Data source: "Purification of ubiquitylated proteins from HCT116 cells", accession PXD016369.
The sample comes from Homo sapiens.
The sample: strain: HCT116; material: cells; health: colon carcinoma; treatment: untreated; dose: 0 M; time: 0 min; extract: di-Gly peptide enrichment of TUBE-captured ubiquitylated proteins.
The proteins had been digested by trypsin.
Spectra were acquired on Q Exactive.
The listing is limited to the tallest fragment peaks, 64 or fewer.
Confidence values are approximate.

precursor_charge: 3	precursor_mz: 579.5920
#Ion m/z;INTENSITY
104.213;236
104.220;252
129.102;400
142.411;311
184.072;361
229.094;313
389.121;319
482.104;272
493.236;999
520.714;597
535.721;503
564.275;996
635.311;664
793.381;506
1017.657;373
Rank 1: NNC(+57.02)PDK(+114.04)TSAAAGSSSR, very likely
Modified residues: carbamidomethylation on C3 and a diglycine remnant of ubiquitin on K6
Elemental formula: C65H109N25O29S
Error: -0.1 ppm
Bond coverage: 6 of 15
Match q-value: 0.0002
Protein match: E3 ubiquitin-protein ligase HECTD1 (HECTD1, Q9ULT8)
Taxon: Homo sapiens
Peak labels: {"b2+": 229.09, "b3+": 389.12, "y5+": 493.24, "y6+": 564.28, "y7+": 635.31, "y9+": 793.38}